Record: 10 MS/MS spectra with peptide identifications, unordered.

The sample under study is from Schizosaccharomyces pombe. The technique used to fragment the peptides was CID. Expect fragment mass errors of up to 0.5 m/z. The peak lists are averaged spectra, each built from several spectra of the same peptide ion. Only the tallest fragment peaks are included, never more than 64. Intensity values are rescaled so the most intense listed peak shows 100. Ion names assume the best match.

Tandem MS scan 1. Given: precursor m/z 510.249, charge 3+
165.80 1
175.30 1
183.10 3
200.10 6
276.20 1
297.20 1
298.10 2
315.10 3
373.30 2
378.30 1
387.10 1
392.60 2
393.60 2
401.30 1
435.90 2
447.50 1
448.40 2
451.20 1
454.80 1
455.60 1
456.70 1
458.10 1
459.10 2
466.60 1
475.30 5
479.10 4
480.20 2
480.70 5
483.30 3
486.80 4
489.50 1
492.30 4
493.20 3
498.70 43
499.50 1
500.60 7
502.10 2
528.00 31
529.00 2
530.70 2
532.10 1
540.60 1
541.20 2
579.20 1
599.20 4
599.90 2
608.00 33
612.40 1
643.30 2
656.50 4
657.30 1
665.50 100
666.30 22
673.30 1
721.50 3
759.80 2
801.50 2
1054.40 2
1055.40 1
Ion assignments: 528.00 -> y9^2; 608.00 -> y10^2 +C[Carbamidomethyl]; 665.50 -> y11^2 +D; 486.80 -> y12^3 +Q; 200.10 -> b2 +AQ; 475.30 -> b4 +DC[Carbamidomethyl]; 492.30 -> y4-H2O; 183.10 -> b2-NH3
Sequences that fit:
1. AQDC[Carbamidomethyl]PGVQYHVVR [99%]
Modifications: carbamidomethylation on C4; Share of listed intensity explained: 54%; Cleavages seen: 4 of 12; Order not shown by the fragments: P5-R13

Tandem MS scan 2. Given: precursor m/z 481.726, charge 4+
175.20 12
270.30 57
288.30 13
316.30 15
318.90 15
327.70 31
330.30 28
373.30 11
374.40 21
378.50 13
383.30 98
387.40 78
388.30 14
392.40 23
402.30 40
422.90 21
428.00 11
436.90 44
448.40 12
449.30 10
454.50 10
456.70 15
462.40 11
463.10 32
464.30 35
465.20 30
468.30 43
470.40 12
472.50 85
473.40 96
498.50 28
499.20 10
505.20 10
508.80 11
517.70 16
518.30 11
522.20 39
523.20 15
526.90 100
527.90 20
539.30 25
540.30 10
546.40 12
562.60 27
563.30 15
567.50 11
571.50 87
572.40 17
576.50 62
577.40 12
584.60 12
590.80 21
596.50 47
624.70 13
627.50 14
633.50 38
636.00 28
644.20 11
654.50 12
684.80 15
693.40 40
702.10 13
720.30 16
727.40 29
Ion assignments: 175.20 -> y1 +R; 288.30 -> y2 +I; 402.30 -> y3 +N; 539.30 -> y4 +H; 654.50 -> y5 +D; 327.70 -> y5^2; 498.50 -> y8^2 +PDE; 526.90 -> y9^2 +G; 576.50 -> y10^2 +V; 633.50 -> y11^2 +N; 702.10 -> y12^2 +H; 468.30 -> y12^3; 596.50 -> y16^3; 522.20 -> b5; 330.30 -> b6^2 +H; 387.40 -> b7^2 +N; 436.90 -> b8^2 +V; 571.50 -> b11^2 +GPD; 636.00 -> b12^2 +E; 693.40 -> b13^2 +D; 270.30 -> y4^2 or y2-H2O; 523.20 -> b5 iso1; 540.30 -> y4 iso1
Sequences that fit:
1. HGQAQHNVGPDEDHNIR [99%]
Modifications: none; Share of listed intensity explained: 50%; Cleavages seen: 12 of 16; Order not shown by the fragments: G2-Q5, P10-D11

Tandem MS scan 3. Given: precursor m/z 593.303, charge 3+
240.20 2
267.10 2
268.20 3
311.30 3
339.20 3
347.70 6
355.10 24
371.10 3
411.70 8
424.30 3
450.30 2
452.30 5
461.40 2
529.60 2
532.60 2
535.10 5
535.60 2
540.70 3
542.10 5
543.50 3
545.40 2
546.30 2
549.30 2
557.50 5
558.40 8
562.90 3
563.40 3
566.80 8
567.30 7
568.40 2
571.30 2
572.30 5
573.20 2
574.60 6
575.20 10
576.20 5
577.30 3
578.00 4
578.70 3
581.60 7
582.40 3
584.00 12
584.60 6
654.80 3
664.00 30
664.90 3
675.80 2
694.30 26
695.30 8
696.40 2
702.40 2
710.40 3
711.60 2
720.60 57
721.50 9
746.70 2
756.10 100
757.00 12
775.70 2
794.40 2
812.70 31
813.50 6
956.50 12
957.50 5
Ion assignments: 694.30 -> y5; 461.40 -> y7^2 +VK; 664.00 -> y10^2 +EEF; 720.60 -> y11^2 +L; 756.10 -> y12^2 +A; 812.70 -> y13^2 +I; 268.20 -> b3 +GPI; 339.20 -> b4 +A; 452.30 -> b5 +L; 710.40 -> b7 +EE; 956.50 -> b9 +FV; 695.30 -> y5 iso1; 957.50 -> b9 iso1
Sequences that fit:
1. GPIALEEFVKPFC[Carbamidomethyl]DR [99%]
Modifications: carbamidomethylation on C13; Share of listed intensity explained: 55%; Cleavages seen: 8 of 14; Order not shown by the fragments: G1-P2, P11-R15

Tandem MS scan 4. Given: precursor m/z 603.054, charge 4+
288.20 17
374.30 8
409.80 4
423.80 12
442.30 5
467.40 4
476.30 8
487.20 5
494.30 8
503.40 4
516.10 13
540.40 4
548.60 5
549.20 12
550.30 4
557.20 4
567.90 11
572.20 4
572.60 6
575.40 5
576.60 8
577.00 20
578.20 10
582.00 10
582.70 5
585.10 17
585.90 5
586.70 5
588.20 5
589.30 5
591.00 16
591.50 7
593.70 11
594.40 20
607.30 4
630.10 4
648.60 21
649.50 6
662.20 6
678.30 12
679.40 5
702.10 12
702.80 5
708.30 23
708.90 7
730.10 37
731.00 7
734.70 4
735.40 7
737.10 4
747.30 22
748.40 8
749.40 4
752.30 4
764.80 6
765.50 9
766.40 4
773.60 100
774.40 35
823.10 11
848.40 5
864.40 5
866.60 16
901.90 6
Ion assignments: 288.20 -> y2 +IR; 540.40 -> y4 +HD; 648.60 -> y10^2; 730.10 -> y11^2 +Y; 773.60 -> y12^2 +S; 516.10 -> y12^3; 823.10 -> y13^2 +V; 866.60 -> y14^2 +S; 901.90 -> y15^2 +A; 494.30 -> b4; 607.30 -> b5 +L; 678.30 -> b6 +A; 765.50 -> b7 +S; 864.40 -> b8 +V; 708.30 -> b18^3; 747.30 -> b7-H2O; 591.00 -> y9^2 or b15^3; 766.40 -> b7 iso1
Sequences that fit:
1. HQDLLASVSYDQYLHVHDIR [99%]
Modifications: none; Share of listed intensity explained: 48%; Cleavages seen: 9 of 19; Order not shown by the fragments: H1-L4, D11-V16, H17-D18, I19-R20

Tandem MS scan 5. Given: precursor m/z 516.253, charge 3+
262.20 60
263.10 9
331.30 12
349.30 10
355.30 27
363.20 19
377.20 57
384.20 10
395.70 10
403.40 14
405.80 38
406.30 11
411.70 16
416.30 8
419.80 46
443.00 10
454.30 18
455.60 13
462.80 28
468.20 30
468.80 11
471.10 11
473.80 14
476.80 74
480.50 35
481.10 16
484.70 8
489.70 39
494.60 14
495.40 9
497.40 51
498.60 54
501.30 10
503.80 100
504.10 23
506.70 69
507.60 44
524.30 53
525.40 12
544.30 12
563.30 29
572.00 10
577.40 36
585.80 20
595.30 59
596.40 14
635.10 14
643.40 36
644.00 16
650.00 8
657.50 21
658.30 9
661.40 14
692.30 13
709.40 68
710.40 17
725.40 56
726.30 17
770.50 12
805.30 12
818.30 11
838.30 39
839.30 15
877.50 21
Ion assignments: 262.20 -> y2 +SR; 377.20 -> y3 +D; 524.30 -> y4 +F; 595.30 -> y5 +A; 709.40 -> y6 +N; 411.70 -> y7^2 +L; 489.70 -> y9^2 +GV; 725.40 -> b8; 363.20 -> b8^2; 419.80 -> b9^2 +L; 476.80 -> b10^2 +N; 585.80 -> b12^2 +AF; 643.40 -> b13^2 +D; 692.30 -> y6-NH3; 525.40 -> y4 iso1; 596.40 -> y5 iso1; 710.40 -> y6 iso1; 726.30 -> b8 iso1
Sequences that fit:
1. AM[Oxidation]VHGGGVLNAFDSR [99%]
Modifications: oxidation on M2; Share of listed intensity explained: 40%; Cleavages seen: 7 of 14; Order not shown by the fragments: A1-G6, G7-V8, S14-R15

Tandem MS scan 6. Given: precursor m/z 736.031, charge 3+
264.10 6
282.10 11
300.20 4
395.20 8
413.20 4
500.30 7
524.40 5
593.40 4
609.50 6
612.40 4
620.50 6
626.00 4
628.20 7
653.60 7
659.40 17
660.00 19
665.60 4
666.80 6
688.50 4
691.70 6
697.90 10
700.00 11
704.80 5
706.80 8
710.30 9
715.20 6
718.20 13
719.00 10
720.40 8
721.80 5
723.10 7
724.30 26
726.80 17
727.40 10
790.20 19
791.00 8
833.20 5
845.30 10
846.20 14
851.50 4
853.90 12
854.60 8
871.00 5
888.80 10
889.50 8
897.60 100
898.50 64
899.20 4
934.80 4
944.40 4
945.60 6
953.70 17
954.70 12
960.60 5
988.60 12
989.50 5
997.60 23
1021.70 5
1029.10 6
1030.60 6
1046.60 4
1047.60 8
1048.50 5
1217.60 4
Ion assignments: 612.40 -> y5; 960.60 -> y8 +NSF; 1047.60 -> y9 +S; 1217.60 -> y11 +GI; 609.50 -> y11^2; 666.80 -> y12^2 +D; 790.20 -> y14^2 +VF; 853.90 -> y15^2 +Q; 897.60 -> y16^2 +S; 997.60 -> y18^2 +SL; 697.90 -> y19^3 +P; 300.20 -> b3 +DPS; 413.20 -> b4 +L; 500.30 -> b5 +S; 628.20 -> b6 +Q; 727.40 -> b7 +V; 1046.60 -> b10 +FDG; 724.30 -> b14^2; 988.60 -> y18-H2O^2; 282.10 -> b3-H2O; 395.20 -> b4-H2O; 710.30 -> b7-NH3; 846.20 -> b16-H2O^2 or y7; 1048.50 -> y9 iso1
Sequences that fit:
1. DPSLSQVFDGISNSFNTLHK [99%]
Modifications: none; Share of listed intensity explained: 47%; Cleavages seen: 14 of 19; Order not shown by the fragments: N13-S14, N16-K20

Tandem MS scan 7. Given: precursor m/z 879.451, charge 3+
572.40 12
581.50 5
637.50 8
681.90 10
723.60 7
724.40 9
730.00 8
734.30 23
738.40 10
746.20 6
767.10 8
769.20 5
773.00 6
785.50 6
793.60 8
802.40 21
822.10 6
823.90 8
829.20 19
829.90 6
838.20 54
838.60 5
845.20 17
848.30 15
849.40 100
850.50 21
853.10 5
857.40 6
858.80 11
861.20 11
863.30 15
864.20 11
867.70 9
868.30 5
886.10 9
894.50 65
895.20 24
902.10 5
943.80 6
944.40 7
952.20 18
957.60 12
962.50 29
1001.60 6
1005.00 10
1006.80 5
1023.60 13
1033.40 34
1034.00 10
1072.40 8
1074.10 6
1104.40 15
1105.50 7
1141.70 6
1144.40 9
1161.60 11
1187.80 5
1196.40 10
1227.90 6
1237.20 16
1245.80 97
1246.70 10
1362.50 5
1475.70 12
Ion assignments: 734.30 -> y6; 849.40 -> y7 +D; 962.50 -> y8 +I; 1033.40 -> y9 +A; 1161.60 -> y10 +Q; 581.50 -> y10^2; 723.60 -> y13^2 +NGI; 767.10 -> y14^2 +S; 957.60 -> b8; 681.90 -> b12^2; 1475.70 -> b13 +I; 738.40 -> b13^2; 802.40 -> b14^2 +Q; 838.20 -> b15^2 +A; 894.50 -> b16^2 +I; 952.20 -> b17^2 +D; 1074.10 -> b19^2 +PF; 1196.40 -> b21^2 +DE; 1245.80 -> b22^2 +V; 944.40 -> y8-H2O; 793.60 -> b14-H2O^2; 850.50 -> y7 iso1
Sequences that fit:
1. IAFVFHEIFSNGIQAIDPFDEVK [99%]
Modifications: none; Share of listed intensity explained: 60%; Cleavages seen: 12 of 22; Order not shown by the fragments: I1-I8, N11-G12, P18-F19, D20-E21

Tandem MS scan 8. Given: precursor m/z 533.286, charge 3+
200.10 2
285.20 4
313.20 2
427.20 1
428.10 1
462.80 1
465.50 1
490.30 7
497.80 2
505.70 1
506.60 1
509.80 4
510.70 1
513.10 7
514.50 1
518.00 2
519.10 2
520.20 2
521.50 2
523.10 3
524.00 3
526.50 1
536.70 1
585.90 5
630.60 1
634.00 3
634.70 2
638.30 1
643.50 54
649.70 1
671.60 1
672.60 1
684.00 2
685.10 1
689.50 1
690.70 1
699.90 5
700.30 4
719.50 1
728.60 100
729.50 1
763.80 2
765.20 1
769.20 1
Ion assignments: 643.50 -> y13^2; 699.90 -> y14^2 +I; 728.60 -> y15^2 +G; 763.80 -> y16^2 +A; 509.80 -> y16^3
Sequences that fit:
1. AAGIDVFATGGIGGVHR [99%]
Modifications: none; Share of listed intensity explained: 68%; Cleavages seen: 4 of 16; Order not shown by the fragments: D5-R17

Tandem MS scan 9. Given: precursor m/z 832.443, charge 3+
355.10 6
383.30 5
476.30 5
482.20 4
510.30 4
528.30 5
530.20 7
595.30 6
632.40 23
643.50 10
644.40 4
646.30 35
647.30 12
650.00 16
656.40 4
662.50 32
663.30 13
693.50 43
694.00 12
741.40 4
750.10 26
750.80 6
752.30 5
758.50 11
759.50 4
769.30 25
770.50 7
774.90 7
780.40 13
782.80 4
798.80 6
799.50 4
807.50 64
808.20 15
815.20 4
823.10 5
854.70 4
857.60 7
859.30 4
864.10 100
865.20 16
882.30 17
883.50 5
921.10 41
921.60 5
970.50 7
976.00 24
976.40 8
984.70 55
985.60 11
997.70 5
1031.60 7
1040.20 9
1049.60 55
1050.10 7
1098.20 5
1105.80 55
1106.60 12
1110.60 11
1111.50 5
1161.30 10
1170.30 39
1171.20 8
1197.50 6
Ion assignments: 383.30 -> y3 +HAR; 530.20 -> y4 +F; 643.50 -> y5 +L; 758.50 -> y6 +D; 970.50 -> y8 +LV; 650.00 -> y11^2 +AEQ; 693.50 -> y12^2 +S; 750.10 -> y13^2 +L; 807.50 -> y14^2 +D; 864.10 -> y15^2 +L; 984.70 -> y17^2 +QL; 1105.80 -> y19^2 +LE; 1170.30 -> y20^2 +E; 780.40 -> y20^3; 528.30 -> b5; 656.40 -> b6 +Q; 769.30 -> b7 +L; 882.30 -> b8 +L; 1110.60 -> b10 +DL; 1197.50 -> b11 +S; 1040.20 -> y18-H2O^2; 752.30 -> b7-NH3; 976.00 -> y17-NH3^2 or y17-H2O^2; 1161.30 -> b21^2 or y20-H2O^2; 644.40 -> y5 iso1; 759.50 -> y6 iso1; 1111.50 -> b10 iso1
Sequences that fit:
1. GVELEQLLDLSAEQLVDLFHAR [99%]
Modifications: none; Share of listed intensity explained: 58%; Cleavages seen: 14 of 21; Order not shown by the fragments: G1-V2, L4-E5, A12-Q14, L15-V16, H20-R22

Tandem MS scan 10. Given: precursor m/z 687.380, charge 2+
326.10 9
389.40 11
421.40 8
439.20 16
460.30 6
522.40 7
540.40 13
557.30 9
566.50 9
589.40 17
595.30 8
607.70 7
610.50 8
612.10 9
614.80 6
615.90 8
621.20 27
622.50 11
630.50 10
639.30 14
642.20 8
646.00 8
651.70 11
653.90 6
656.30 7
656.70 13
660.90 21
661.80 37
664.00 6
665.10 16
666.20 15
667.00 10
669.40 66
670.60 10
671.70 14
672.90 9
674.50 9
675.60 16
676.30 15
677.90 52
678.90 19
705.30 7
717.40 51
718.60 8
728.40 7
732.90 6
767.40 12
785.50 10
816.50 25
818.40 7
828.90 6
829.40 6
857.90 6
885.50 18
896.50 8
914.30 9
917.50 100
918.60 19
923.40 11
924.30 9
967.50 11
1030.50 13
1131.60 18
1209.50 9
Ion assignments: 389.40 -> y3 +LEK; 460.30 -> y4 +A; 589.40 -> y5 +E; 717.40 -> y6 +Q; 816.50 -> y7 +V; 917.50 -> y8 +T; 1030.50 -> y9 +I; 1131.60 -> y10 +T; 566.50 -> y10^2; 785.50 -> b7; 326.10 -> b3-H2O; 439.20 -> b4-H2O; 540.40 -> b5-H2O; 639.30 -> b6-H2O; 767.40 -> b7-H2O; 896.50 -> b8-H2O; 967.50 -> b9-H2O; 677.90 -> parent-H2O^2; 718.60 -> y6 iso1; 918.60 -> y8 iso1
Sequences that fit:
1. ELTITVQEALEK [99%]
Modifications: none; Share of listed intensity explained: 44%; Cleavages seen: 8 of 11; Order not shown by the fragments: E1-L2, L10-K12